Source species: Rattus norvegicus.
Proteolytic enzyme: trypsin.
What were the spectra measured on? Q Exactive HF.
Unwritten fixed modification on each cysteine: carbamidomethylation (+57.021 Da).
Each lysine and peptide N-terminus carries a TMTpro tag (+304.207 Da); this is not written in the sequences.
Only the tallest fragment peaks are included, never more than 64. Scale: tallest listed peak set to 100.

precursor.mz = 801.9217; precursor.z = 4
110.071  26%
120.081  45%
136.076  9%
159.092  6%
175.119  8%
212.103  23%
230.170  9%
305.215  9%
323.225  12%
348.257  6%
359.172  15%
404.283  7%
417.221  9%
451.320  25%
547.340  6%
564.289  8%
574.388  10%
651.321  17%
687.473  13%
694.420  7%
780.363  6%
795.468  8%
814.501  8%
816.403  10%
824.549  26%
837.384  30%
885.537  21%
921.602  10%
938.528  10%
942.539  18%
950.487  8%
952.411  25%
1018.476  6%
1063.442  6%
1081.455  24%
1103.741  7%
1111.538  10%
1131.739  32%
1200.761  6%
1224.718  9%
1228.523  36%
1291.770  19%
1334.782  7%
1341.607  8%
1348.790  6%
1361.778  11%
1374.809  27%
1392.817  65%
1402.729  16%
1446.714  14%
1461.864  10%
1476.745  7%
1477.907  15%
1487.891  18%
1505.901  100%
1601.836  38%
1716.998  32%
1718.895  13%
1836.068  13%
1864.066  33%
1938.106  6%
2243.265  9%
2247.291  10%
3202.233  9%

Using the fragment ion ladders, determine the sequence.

With m/z 801.9217 and charge 4+, the precursor has a neutral mass of 3203.658 Da.

y ions in order from the C-terminus, measured from water plus a proton (19.018):
y1 175.119: +156.101 = R
y 417.221: +242.102 = possibly N + Q
y 564.289: +147.068 = F
y 651.321: +87.032 = S
y 780.363: +129.042 = E
y 837.384: +57.021 = G
y 952.411: +115.027 = D
y 1081.455: +129.044 = E
y 1228.523: +147.068 = F
y 1341.607: +113.084 = L/I
Remaining mass between the last y ion and MH+: 1863.06 = a stretch that the mass alone does not identify

For the b series, read from the N-terminus and start from a proton (1.007):
b2 824.549: +823.542 = possibly K(+304.21) + S, after taking off the terminal +304.21
b3 921.602: +97.053 = P
b5 1131.739: +210.137 = possibly L/I + P
b6 1291.770: +160.031 = C(+57.02)
b7 1392.817: +101.047 = T
b8 1505.901: +113.084 = L/I
b10 1716.998: +211.097 = possibly N + P
b11 1864.066: +147.068 = F

Result: <gap 823.542>P<gap 210.137>CTL<gap 211.097>FLFEDGESF<gap 242.102>R, incomplete where a mass is shown. Leu and Ile weigh the same, so both are written L.

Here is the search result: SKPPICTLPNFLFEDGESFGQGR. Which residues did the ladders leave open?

823.542 = (+304.21)-SK(+304.21) (calculated 823.541)
210.137 = PI (calculated 210.137)
211.097 = PN (calculated 211.096)
242.102 = GQG (calculated 242.102)
Whole peptide: calculated 3203.657 Da, measured 3203.658.

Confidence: 99%
Fragment annotation: 120.081 immonium F; 175.119 y1; 212.103 int(PN); 305.215 whole tag; 359.172 int(PNF); 417.221 y4; 564.289 y5; 651.321 y6; 780.363 y7; 824.549 b2; 837.384 y8; 921.602 b3; 952.411 y9; 1063.442 y10-H2O; 1081.455 y10; 1103.741 a5; 1131.739 b5; 1228.523 y11; 1291.770 b6; 1341.607 y12; 1374.809 b7-H2O; 1392.817 b7; 1477.907 a8; 1487.891 b8-H2O; 1505.901 b8; 1716.998 b10; 1836.068 a11; 1864.066 b11